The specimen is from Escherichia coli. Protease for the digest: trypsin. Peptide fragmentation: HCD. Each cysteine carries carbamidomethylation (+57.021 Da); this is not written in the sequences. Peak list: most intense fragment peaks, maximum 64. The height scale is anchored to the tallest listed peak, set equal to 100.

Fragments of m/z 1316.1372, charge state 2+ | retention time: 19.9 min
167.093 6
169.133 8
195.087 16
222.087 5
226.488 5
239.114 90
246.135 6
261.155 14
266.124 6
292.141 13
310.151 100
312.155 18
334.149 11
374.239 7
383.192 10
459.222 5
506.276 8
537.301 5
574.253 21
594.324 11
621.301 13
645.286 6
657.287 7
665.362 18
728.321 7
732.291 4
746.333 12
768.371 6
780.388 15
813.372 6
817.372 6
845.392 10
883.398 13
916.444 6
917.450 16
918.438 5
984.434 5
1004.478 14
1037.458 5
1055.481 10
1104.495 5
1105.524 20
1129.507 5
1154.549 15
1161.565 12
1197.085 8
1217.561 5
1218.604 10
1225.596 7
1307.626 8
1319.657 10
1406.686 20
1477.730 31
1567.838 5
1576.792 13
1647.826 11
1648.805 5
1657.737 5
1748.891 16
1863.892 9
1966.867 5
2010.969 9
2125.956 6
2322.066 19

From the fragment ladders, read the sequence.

The 2+ precursor ion, m/z 1316.1372, has neutral mass 2630.260 Da.

y ladder, starting at 19.018 for water plus a proton, read from the C-terminus:
y2 261.155: +242.137 = a gap (could be E + L/I, or K + N, in either order)
y3 374.239: +113.084 = L/I
y4 537.301: +163.062 = Y
y5 594.324: +57.023 = G
y6 665.362: +71.038 = A
y7 780.388: +115.026 = D
y8 917.450: +137.062 = H
y9 1004.478: +87.028 = S
y10 1105.524: +101.046 = T
y11 1218.604: +113.080 = L/I
y12 1319.657: +101.053 = T
y13 1406.686: +87.029 = S
y14 1477.730: +71.044 = A
y15 1576.792: +99.062 = V
y16 1647.826: +71.034 = A
y17 1748.891: +101.065 = T
y19 2010.969: +262.078 = a gap (could be D + F, or D + M(+15.99), or M + M, in either order)
Intact peptide (MH+) less the final y ion: 620.30 = an unread stretch

Beginning at a proton (1.007), read the b ions from the N-terminus:
b2 239.114: +238.107 = a gap (could be H + T, in either order)
b3 310.151: +71.037 = A
b5 506.276: +196.125 = a gap (could be P + V, in either order)
b6 621.301: +115.025 = D
b7 768.371: +147.070 = F
b8 883.398: +115.027 = D
b9 984.434: +101.036 = T
b10 1055.481: +71.047 = A
b11 1154.549: +99.068 = V
b12 1225.596: +71.047 = A

Partial sequence: <238.107>A<196.125>DFDTAVASTLTSHDAGYL<242.137>. L stands for leucine or isoleucine, which have the same mass.

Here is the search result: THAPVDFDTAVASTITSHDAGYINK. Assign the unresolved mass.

- TH: calculated 238.107, observed 238.107
- PV: calculated 196.121, observed 196.125
- NK: calculated 242.138, observed 242.137
Whole peptide: calculated 2630.261 Da, measured 2630.260.

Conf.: 0.99
Fragment assignments:
b2+ 239.114
y2+ 261.155
b3-H2O+ 292.141
b3+ 310.151
int. PVD 312.155
y3+ 374.239
int. APVD 383.192
int. PVDF 459.222
b5+ 506.276
y4+ 537.301
int. PVDFD 574.253
y5+ 594.324
b6+ 621.301
y6+ 665.362
b7+ 768.371
y7+ 780.388
b8+ 883.398
y8+ 917.450
b9+ 984.434
y9+ 1004.478
b10-H2O+ 1037.458
b10+ 1055.481
y10+ 1105.524
b22++ 1129.507
b11+ 1154.549
y22++ 1161.565
y23++ 1197.085
y11+ 1218.604
b12+ 1225.596
parent-NH3++ 1307.626
y12+ 1319.657
y13+ 1406.686
y14+ 1477.730
y15+ 1576.792
y16+ 1647.826
y17+ 1748.891
y18+ 1863.892
y19+ 2010.969